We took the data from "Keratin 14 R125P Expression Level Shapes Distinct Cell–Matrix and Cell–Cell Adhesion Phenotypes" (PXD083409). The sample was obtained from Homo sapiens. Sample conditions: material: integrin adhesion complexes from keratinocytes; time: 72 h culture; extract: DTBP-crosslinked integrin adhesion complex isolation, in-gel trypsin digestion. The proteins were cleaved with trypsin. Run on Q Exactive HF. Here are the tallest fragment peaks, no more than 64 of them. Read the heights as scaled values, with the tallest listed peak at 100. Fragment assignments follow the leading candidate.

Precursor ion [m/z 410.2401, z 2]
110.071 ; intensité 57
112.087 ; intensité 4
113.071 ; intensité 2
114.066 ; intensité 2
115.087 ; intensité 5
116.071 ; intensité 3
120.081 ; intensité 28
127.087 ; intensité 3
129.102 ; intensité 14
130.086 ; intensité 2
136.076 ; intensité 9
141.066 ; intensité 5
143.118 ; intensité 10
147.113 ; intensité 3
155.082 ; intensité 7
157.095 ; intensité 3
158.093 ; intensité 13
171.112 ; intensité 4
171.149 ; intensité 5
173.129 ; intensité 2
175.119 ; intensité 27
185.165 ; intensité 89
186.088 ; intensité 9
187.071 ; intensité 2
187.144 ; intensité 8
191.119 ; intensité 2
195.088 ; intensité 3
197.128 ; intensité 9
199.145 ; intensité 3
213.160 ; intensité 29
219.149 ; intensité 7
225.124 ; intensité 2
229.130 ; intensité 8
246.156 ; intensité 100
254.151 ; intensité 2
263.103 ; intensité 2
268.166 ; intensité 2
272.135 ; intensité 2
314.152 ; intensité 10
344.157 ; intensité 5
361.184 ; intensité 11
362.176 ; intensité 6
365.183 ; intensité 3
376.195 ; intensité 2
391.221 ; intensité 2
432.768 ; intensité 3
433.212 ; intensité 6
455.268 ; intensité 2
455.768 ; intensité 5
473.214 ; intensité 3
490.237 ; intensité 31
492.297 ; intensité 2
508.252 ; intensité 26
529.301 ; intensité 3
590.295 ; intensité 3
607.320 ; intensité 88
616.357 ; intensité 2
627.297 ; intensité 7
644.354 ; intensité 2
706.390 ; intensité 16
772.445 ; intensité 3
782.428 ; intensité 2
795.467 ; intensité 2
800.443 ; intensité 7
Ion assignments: 175.12 [y1], 246.16 [y2], 361.18 [y3], 508.25 [y4], 607.32 [y5], 706.39 [y6], 213.16 [b2], 158.09 [y1-NH3], 229.13 [y2-NH3], 344.16 [y3-NH3], 490.24 [y4-H2O], 590.30 [y5-NH3], 185.17 [a2], 171.15 [internal VV-CO], 187.07 [internal DA], 199.15 [internal VV], 263.10 [internal FD], 112.09 [R-NH3 immonium], 120.08 [F immonium]
Best match: LVVFDAR
Confidence in the match: almost certain, 99%
Molecular formula: C38H62N10O10
Monoisotopic mass: 818.4650 Da
Mass error: +0.7 ppm
Matched intensity: 66%
Cleavages seen: 6 of 6
Source protein: DNA-directed RNA polymerases I, II, and III subunit RPABC4 (POLR2K, P53803)
Position in protein: 52-58
Species: Homo sapiens
Residues whose order the peaks leave open: none